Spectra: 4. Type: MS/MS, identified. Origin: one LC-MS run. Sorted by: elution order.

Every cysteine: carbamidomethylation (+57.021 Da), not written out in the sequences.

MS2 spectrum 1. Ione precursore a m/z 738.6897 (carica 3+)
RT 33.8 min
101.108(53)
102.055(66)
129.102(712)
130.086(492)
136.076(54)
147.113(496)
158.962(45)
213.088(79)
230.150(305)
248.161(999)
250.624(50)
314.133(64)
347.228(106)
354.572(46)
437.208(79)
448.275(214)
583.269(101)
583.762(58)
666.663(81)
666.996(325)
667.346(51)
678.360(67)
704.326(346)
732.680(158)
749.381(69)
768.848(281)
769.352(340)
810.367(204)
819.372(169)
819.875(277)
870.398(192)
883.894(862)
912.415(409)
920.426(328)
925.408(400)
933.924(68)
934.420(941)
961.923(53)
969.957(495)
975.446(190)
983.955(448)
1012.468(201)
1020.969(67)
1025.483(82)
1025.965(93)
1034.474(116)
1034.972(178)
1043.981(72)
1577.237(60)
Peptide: SESRQERYEIEETETVTK
Certainty: 99%
Fragment ions: imm(K) at 101.108 | imm(E) at 102.055 | y1-H2O at 129.102 | y1-NH3 at 130.086 | imm(Y) at 136.076 | y1 at 147.113 | y2-H2O at 230.150 | y2 at 248.161 | y3 at 347.228 | b7++ at 437.208 | y4 at 448.275 | b9++ at 583.269 | y16+++ at 666.663 | y6 at 678.360 | b11++ at 704.326 | parent-H2O+++ at 732.680 | y12++ at 749.381 | b12++ at 768.848 | b12++ isotope at 769.352 | b13-H2O++ at 810.367 | b13++ at 819.372 | b13++ isotope at 819.875 | b14++ at 883.894 | b15-H2O++ at 925.408 | b15++ at 934.420 | b16-NH3++ at 975.446 | b16++ at 983.955 | b17-H2O++ at 1025.483 | b17-NH3++ at 1025.965 | b17++ at 1034.474 | b17++ isotope at 1034.972

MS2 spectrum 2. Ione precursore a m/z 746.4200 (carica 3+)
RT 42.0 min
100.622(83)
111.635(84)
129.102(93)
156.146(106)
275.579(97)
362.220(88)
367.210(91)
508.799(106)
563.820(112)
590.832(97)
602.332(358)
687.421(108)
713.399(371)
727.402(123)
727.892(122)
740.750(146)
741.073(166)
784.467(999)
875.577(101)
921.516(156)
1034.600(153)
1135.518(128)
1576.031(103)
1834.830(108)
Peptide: [Gln->pyro-Glu]-QVRPVTEKLPANHPLLTGQR
Certainty: 90%
Fragment ions: b3 at 367.210 | b9-H2O++ at 508.799 | y11++ at 602.332 | y6 at 687.421 | b13++ at 727.402 | parent-NH3+++ at 740.750 | y7 at 784.467 | b8 at 921.516 | b9 at 1034.600

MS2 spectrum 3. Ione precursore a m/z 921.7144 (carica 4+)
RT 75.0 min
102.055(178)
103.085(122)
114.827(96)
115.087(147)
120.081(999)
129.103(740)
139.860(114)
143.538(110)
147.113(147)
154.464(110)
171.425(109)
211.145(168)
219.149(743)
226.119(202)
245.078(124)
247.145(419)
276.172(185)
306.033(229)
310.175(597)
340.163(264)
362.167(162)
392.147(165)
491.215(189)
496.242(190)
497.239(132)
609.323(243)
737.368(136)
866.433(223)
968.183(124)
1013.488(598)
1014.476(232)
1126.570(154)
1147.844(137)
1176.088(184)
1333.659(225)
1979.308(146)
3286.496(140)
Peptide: VFDEFKPLVEEPQNLIKQNCELFEQLGEYK
Certainty: 90%
Fragment ions: imm(E) at 102.055 | imm(F) at 120.081 | y1-H2O at 129.103 | y1 at 147.113 | int. PL at 211.145 | a2 at 219.149 | int. PQ at 226.119 | int. DE at 245.078 | b2 at 247.145 | int. FK at 276.172 | y2 at 310.175 | int. PQN at 340.163 | b3 at 362.167 | int. FDE at 392.147 | b4 at 491.215 | y4 at 496.242 | y5 at 609.323 | y6 at 737.368 | y7 at 866.433 | y8 at 1013.488 | y9 at 1126.570 | y19++ at 1176.088 | b11 at 1333.659

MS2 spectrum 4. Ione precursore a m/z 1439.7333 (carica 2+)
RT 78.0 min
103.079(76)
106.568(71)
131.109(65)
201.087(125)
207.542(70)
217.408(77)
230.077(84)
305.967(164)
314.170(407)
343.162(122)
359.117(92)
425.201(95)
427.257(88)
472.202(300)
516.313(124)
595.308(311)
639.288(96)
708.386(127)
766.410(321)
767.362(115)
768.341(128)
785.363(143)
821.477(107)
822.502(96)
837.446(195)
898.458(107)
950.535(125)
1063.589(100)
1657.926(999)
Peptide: EAILNDEIYCPPETAVLLASYAVQAK
Certainty: 90%
Fragment ions: b2 at 201.087 | int. ND at 230.077 | b3 at 314.170 | int. LND at 343.162 | int. PPET at 425.201 | b4 at 427.257 | int. LNDE at 472.202 | y5 at 516.313 | int. PPETAV at 595.308 | b6-NH3 at 639.288 | y7 at 766.410 | b7-H2O at 767.362 | b7-NH3 at 768.341 | b7 at 785.363 | y8 at 837.446 | b8 at 898.458 | y9 at 950.535 | y16 at 1657.926

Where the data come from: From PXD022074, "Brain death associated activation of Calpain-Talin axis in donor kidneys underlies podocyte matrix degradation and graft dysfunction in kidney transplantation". organism=Homo sapiens. Biopsies homogenised in RIPA with inhibitors; pools of five per outcome separated by SDS-PAGE, lanes cut into horizontal slices, in-gel reduction, alkylation and trypsin digestion; nano-UHPLC-MS/MS on Q Exactive HF, label-free. Recorded for this sample: run type: fraction series; material: kidney cortex biopsy, pooled; fraction: gel slice 10. Enzymatic digestion was performed using trypsin. Run on Q Exactive HF.